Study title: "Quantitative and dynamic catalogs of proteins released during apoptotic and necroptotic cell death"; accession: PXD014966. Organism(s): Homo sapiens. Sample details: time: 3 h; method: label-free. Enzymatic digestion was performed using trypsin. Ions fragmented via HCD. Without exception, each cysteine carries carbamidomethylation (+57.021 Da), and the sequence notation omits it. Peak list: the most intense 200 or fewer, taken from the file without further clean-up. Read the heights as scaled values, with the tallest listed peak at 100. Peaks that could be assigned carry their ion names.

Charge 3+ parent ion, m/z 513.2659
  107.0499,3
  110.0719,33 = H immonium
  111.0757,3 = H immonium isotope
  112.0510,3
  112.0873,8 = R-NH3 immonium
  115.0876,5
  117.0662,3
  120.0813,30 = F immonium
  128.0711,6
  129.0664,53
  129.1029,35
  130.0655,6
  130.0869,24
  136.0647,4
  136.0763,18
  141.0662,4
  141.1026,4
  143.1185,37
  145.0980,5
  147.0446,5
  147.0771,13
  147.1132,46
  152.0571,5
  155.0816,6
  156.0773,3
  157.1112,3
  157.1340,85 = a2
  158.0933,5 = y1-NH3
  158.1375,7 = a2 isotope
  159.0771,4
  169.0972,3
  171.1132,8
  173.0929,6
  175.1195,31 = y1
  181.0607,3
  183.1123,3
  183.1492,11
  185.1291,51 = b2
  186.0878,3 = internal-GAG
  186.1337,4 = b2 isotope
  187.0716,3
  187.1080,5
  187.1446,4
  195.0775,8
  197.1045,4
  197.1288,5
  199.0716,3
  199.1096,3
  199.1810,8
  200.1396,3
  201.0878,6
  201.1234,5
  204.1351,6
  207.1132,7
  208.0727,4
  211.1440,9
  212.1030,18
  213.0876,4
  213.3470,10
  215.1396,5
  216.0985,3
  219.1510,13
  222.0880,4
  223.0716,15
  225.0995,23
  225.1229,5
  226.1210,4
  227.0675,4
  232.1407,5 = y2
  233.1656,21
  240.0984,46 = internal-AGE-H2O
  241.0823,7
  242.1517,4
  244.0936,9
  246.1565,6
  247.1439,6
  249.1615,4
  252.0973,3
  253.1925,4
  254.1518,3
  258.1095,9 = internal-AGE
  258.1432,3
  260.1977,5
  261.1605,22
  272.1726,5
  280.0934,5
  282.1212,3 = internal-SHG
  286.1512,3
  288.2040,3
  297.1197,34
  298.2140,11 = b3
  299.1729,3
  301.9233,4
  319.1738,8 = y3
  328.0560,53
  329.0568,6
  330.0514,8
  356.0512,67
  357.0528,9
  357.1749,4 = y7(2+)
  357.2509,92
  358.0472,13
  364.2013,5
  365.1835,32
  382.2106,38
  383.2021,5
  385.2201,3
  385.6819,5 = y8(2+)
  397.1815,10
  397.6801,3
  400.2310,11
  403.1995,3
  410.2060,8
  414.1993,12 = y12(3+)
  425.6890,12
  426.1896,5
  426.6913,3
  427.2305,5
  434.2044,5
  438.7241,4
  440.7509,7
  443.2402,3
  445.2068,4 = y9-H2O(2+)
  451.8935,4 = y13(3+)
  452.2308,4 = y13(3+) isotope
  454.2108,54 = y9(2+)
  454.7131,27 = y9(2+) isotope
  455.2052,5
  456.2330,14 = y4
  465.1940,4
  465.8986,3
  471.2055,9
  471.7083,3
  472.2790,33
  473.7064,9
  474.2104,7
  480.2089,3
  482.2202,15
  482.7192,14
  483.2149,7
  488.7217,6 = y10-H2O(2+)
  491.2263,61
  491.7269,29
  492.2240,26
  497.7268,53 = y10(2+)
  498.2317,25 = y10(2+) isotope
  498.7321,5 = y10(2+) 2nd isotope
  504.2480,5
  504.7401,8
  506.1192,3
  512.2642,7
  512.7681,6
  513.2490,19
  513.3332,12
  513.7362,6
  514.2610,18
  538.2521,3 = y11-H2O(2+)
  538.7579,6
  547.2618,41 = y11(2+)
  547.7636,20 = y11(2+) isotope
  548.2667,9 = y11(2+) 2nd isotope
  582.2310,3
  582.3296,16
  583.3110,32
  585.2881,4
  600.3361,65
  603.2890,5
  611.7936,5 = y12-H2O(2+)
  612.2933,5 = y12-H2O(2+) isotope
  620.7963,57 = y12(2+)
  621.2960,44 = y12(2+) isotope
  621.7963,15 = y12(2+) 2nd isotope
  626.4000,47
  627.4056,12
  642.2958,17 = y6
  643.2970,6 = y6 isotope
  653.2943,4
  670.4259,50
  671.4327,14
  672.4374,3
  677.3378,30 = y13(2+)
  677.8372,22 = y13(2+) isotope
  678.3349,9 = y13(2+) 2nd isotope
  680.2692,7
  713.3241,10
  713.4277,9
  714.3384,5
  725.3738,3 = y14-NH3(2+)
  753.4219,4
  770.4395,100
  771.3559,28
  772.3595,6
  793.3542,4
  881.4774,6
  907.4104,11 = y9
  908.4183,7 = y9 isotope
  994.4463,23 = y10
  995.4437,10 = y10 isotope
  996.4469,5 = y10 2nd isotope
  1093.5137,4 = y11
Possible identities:
1) ALIFVSHGAGEHSGR (confidence 0.99)
Bonds covered: 12 of 14 | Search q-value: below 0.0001 | Species: Homo sapiens | Residues whose order the peaks leave open: A1-L2, G10-E11